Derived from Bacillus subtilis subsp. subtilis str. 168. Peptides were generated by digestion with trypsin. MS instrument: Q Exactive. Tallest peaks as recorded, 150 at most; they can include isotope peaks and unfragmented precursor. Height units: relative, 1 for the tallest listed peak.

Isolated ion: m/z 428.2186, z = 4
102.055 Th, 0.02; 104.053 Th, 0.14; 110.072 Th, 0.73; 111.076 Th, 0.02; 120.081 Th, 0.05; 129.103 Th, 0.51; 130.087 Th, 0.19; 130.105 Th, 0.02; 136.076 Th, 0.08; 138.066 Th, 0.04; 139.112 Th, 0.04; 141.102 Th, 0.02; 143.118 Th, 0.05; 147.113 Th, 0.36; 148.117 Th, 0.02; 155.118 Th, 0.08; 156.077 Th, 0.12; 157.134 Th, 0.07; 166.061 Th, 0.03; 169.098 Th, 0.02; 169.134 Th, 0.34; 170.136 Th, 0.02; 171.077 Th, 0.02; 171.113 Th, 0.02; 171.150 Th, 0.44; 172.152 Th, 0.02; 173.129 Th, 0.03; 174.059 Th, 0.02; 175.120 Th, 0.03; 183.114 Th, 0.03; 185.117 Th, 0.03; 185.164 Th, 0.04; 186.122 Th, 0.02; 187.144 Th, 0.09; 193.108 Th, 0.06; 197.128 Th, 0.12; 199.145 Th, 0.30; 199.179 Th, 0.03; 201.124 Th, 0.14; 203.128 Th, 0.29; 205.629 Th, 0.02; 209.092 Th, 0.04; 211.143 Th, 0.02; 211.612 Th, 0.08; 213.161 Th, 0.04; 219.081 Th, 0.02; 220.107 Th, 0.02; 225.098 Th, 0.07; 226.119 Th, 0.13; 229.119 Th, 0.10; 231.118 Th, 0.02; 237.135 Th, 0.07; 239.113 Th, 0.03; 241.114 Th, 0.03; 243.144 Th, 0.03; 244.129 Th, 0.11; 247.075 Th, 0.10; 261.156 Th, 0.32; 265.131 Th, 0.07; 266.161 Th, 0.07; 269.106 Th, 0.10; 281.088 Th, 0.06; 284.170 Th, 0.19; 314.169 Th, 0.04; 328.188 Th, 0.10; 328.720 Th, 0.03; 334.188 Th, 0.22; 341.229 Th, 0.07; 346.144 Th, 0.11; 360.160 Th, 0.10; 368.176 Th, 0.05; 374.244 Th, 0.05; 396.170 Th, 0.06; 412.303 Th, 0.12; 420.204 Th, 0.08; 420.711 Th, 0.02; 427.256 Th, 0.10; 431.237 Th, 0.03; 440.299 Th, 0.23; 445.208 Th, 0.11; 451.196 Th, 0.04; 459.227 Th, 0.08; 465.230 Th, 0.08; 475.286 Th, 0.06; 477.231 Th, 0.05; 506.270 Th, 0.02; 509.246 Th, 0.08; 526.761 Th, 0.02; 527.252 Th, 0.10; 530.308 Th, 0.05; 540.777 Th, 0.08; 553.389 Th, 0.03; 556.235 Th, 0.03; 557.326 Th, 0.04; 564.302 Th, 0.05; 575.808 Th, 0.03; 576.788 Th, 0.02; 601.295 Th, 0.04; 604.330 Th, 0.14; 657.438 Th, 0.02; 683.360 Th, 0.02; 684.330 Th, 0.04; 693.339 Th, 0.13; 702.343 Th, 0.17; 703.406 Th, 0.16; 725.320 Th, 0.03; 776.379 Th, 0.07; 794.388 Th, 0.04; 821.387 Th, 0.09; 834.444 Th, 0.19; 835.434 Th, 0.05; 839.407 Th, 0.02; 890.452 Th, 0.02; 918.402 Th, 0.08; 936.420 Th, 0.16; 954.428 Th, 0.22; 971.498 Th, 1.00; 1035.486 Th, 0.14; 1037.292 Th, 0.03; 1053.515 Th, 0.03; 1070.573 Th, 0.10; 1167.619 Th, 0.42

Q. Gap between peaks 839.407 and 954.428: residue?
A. Peak-to-peak difference 115.021; matches asparagine (N) with deamidation, residue mass 115.027.

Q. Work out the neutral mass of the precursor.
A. M = (m/z − 1.00728) × 4 = 1708.845 Da.

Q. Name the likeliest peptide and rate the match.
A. VVMDLVVN(+0.98)HTSTEHK
Match probability: 0.98
Also possible: nothing close

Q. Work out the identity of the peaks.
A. Imm-H 110.07, y1-H2O 129.10, a2 171.15, y1 147.11, b2 199.15, y8 954.43, y2 284.17, y1-NH3 130.09, y6 702.34, y8-H2O 936.42, Imm-M 104.05, y9-H2O 1035.49, b4 445.21, int VMD 346.14, int DLV 328.19, int MDL 360.16, int DLVV 427.26, y9²⁺ 527.25, y7-H2O 821.39, y7²⁺ 420.20, int VMDL 459.23, y2-H2O 266.16, int VVN(+0.98) 314.17, y5 601.30, y6-H2O 684.33, Imm-E 102.06, y10²⁺ 576.79, Imm-H iso1 111.08, a2 iso1 172.15, y7 839.41, y1 iso1 148.12, y1-H2O iso1 130.11

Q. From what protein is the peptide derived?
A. Trehalose-6-phosphate hydrolase (treA, P39795), residues 98 to 112.